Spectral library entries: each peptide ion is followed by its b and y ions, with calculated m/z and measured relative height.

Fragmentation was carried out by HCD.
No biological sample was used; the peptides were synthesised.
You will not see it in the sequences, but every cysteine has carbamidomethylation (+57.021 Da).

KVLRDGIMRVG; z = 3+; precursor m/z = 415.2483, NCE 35
175.108: 10 <y2>
331.209: 10 <y3>
452.245: 30 <y8^2+>
462.249: 70 <y4>
508.787: 420 <y9^2+>
558.321: 999 <y10^2+>
632.355: 60 <y6>
747.382: 50 <y7>

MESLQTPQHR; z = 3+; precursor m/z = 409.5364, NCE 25
175.119: 120 <y1>
261.090: 230 <b2>
269.148: 170 <y4^2+>
312.178: 120 <y2>
319.672: 50 <y5^2+>
348.122: 50 <b3>
383.701: 110 <y6^2+>
440.236: 150 <y3>
461.206: 30 <b4>
483.759: 470 <y8^2+>
537.289: 999 <y4>
548.281: 290 <y9^2+>
589.265: 30 <b5>
638.337: 490 <y5>
766.395: 310 <y6>
879.480: 30 <y7>

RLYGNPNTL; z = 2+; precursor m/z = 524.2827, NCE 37
132.102: 70 <y1>
233.150: 100 <y2>
270.192: 40 <b2>
351.190: 30 <b6^2+>
433.256: 60 <b3>
444.245: 20 <y4>
490.277: 130 <b4>
604.320: 999 <b5>
701.373: 40 <b6>
815.416: 240 <b7>
916.464: 20 <b8>